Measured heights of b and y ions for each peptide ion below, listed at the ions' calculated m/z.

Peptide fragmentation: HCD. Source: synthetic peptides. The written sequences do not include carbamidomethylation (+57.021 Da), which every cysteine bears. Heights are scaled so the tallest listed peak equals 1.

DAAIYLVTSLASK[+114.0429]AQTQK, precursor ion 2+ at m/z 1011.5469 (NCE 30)
147.1128 <0.050> <y1>
187.0713 <0.140> <b2>
258.1085 <0.720> <b3>
275.1714 <0.050> <y2>
371.1925 <0.530> <b4>
376.2191 <0.170> <y3>
504.2776 <0.140> <y4>
534.2559 <0.680> <b5>
575.3148 <0.250> <y5>
588.3226 <0.040> <y10^2>
647.3399 <0.500> <b6>
688.3806 <0.060> <y12^2>
744.9227 <0.040> <y13^2>
746.4083 <0.300> <b7>
817.4526 <0.190> <y6>
826.4543 <0.110> <y14^2>
847.4560 <0.110> <b8>
904.4847 <0.480> <y7>
975.5218 <0.680> <y8>
1088.6058 <0.360> <y9>
1118.6093 <0.030> <b11>
1175.6378 <0.550> <y10>
1276.6855 <1.000> <y11>
1375.7540 <0.500> <y12>
1488.8380 <0.260> <y13>
1651.9014 <0.180> <y14>

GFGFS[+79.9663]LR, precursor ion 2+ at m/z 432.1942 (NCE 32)
175.1190 <0.910> <y1>
205.0972 <1.000> <b2>
262.1186 <0.290> <b3>
288.2030 <0.900> <y2>
301.6385 <0.080> <y4^2>
403.6835 <0.070> <y6^2>
455.2014 <0.280> <y3>
659.2913 <0.830> <y5>

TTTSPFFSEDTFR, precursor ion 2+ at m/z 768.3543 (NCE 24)
175.1190 <0.030> <y1>
203.1026 <0.200> <b2>
304.1503 <0.030> <b3>
322.1874 <0.020> <y2>
391.1823 <0.100> <b4>
423.2350 <0.050> <y3>
538.2620 <0.050> <y4>
573.2667 <0.660> <y9^2>
616.7828 <0.190> <y10^2>
635.3035 <0.020> <b6>
667.3046 <0.130> <y5>
754.3366 <0.280> <y6>
782.3719 <0.020> <b7>
901.4050 <0.200> <y7>
1048.4734 <0.120> <y8>
1145.5262 <1.000> <y9>
1214.5211 <0.010> <b11>
1232.5582 <0.220> <y10>
1333.6060 <0.190> <y11>

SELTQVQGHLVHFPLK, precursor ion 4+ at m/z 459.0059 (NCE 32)
147.1128 <0.320> <y1>
217.0819 <1.000> <b2>
252.6627 <0.010> <y4^2>
260.1969 <0.140> <y2>
321.1921 <0.050> <y5^2>
330.1660 <0.100> <b3>
357.2496 <0.800> <y3>
370.7263 <0.020> <y6^2>
427.2683 <0.010> <y7^2>
431.2137 <0.060> <b4>
495.7978 <0.130> <y8^2>
501.9525 <0.040> <y13^3>
504.3181 <0.280> <y4>
524.3085 <0.260> <y9^2>
559.2722 <0.030> <b5>
588.3378 <0.150> <y10^2>
637.8720 <0.470> <y11^2>
641.3770 <0.200> <y5>
665.3491 <0.020> <b12^2>
701.9013 <0.160> <y12^2>
740.4454 <0.180> <y6>
752.4252 <0.250> <y13^2>
853.5294 <0.150> <y7>
873.4885 <0.010> <y15^2>
990.5883 <0.040> <y8>
1047.6099 <0.140> <y9>
1175.6683 <0.050> <y10>
1274.7368 <0.030> <y11>

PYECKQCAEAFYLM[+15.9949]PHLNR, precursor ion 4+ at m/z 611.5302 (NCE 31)
175.1190 <0.070> <y1>
261.1234 <0.190> <b2>
270.1561 <0.060> <y4^2>
289.1619 <0.060> <y2>
318.6824 <0.200> <y5^2>
390.1660 <0.080> <b3>
392.2001 <0.060> <y6^2>
402.2459 <0.120> <y3>
448.7422 <0.080> <y7^2>
483.6940 <0.030> <b7^2>
519.2126 <0.030> <b8^2>
530.2739 <0.140> <y8^2>
539.3049 <0.080> <y4>
550.1966 <0.060> <b4>
583.7339 <0.040> <b9^2>
589.2765 <0.020> <y14^3>
603.8080 <0.120> <y9^2>
631.9748 <0.020> <y15^3>
636.3576 <1.000> <y5>
639.3266 <0.080> <y10^2>
678.2916 <0.060> <b5>
685.3184 <0.050> <y16^3>
692.7867 <0.130> <b11^2>
703.8479 <0.050> <y11^2>
728.3325 <0.070> <y17^3>
739.3665 <0.040> <y12^2>
774.3183 <0.060> <b12^2>
782.6870 <0.070> <y18^3>
783.3930 <0.210> <y6>
806.3502 <0.020> <b6>
819.3818 <0.050> <y13^2>
883.4111 <0.020> <y14^2>
896.4771 <0.130> <y7>
904.3781 <0.010> <b14^2>
947.4586 <0.020> <y15^2>
1059.5404 <0.080> <y8>
1206.6088 <0.030> <y9>
1237.4977 <0.020> <b10>
1277.6460 <0.020> <y10>

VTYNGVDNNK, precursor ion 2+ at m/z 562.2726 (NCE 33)
147.1128 <0.303> <y1>
201.1234 <0.710> <b2>
261.1557 <0.145> <y2>
375.1987 <0.421> <y3>
490.2256 <0.566> <y4>
589.2940 <0.132> <y5>
646.3155 <0.921> <y6>
760.3584 <0.960> <y7>
923.4218 <1.000> <y8>
1024.4694 <0.434> <y9>

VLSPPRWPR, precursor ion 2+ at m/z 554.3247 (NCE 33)
175.1190 <1.000> <y1>
213.1598 <0.520> <b2>
272.1717 <0.290> <y2>
300.1918 <0.230> <b3>
404.7325 <0.650> <y6^2>
448.2485 <0.490> <y7^2>
458.2510 <0.140> <y3>
504.7905 <0.190> <y8^2>
711.4049 <0.100> <y5>
808.4576 <0.350> <y6>
895.4897 <0.360> <y7>

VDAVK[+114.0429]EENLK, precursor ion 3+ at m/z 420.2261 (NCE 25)
147.1128 <0.220> <y1>
215.1026 <0.660> <b2>
260.1969 <0.110> <y2>
286.1397 <0.470> <b3>
374.2398 <0.170> <y3>
385.2082 <0.070> <b4>
437.7351 <0.830> <y6^2>
487.2693 <0.760> <y7^2>
503.2824 <0.300> <y4>
522.7878 <0.580> <y8^2>
580.3013 <0.690> <y9^2>
632.3250 <1.000> <y5>
874.4629 <0.810> <y6>
973.5313 <0.130> <y7>

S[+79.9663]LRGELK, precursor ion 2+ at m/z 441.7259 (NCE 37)
147.1128 <1.000> <y1>
260.1969 <0.530> <y2>
301.6847 <0.020> <y5^2>
358.2267 <0.180> <y6^2>
446.2609 <0.060> <y4>
602.3621 <0.050> <y5>
623.2549 <0.070> <b5>
715.4461 <0.010> <y6>

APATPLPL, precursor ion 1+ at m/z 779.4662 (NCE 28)
169.0972 <0.070> <b2>
229.1547 <1.000> <y2>
240.1343 <0.040> <b3>
341.1819 <0.370> <b4>
342.2387 <0.030> <y3>
438.2347 <0.080> <b5>
439.2915 <0.450> <y4>
540.3392 <0.110> <y5>
551.3188 <0.820> <b6>
648.3715 <0.030> <b7>
708.4291 <0.050> <y7>

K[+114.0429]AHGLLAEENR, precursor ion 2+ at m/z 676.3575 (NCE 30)
175.1190 <0.080> <y1>
289.1619 <0.170> <y2>
314.1823 <0.180> <b2>
418.2045 <0.100> <y3>
451.2412 <0.230> <b3>
508.2627 <0.030> <b4>
519.7700 <1.000> <y9^2>
547.2471 <0.060> <y4>
555.2885 <0.080> <y10^2>
618.2842 <0.170> <y5>
621.3467 <0.130> <b5>
731.3682 <0.240> <y6>
734.4308 <0.090> <b6>
805.4679 <0.020> <b7>
844.4523 <0.180> <y7>
901.4738 <0.610> <y8>
934.5105 <0.080> <b8>
1038.5327 <0.440> <y9>
1063.5531 <0.080> <b9>
1109.5698 <0.110> <y10>
1177.5961 <0.040> <b10>

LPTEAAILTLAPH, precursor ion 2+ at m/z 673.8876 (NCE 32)
156.0768 <0.350> <y1>
211.1441 <0.110> <b2>
253.1295 <1.000> <y2>
312.1918 <0.050> <b3>
324.1666 <0.170> <y3>
437.2507 <0.060> <y4>
441.2344 <0.070> <b4>
512.2715 <0.070> <b5>
538.2984 <0.140> <y5>
583.3086 <0.190> <b6>
617.3455 <0.160> <y12^2>
651.3824 <0.170> <y6>
696.3926 <0.120> <b7>
764.4665 <0.110> <y7>
809.4767 <0.020> <b8>
835.5036 <0.090> <y8>
906.5407 <0.090> <y9>
910.5244 <0.020> <b9>
1035.5834 <0.060> <y10>
1136.6310 <0.090> <y11>

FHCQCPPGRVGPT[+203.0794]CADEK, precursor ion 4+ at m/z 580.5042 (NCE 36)
147.1128 <0.200> <y1>
276.1554 <0.370> <y2>
285.1346 <1.000> <b2>
287.1155 <0.050> <b4^2>
445.1653 <0.240> <b3>
462.2195 <0.040> <y4>
573.2238 <0.050> <b4>
733.2545 <0.050> <b5>

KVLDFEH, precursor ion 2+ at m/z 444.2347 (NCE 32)
156.0768 <1.000> <y1>
228.1707 <0.050> <b2>
285.1194 <0.170> <y2>
341.2547 <0.020> <b3>
432.1878 <0.200> <y3>
456.2816 <0.030> <b4>
547.2147 <0.190> <y4>
603.3501 <0.020> <b5>
660.2988 <0.500> <y5>
732.3926 <0.020> <b6>
759.3672 <0.250> <y6>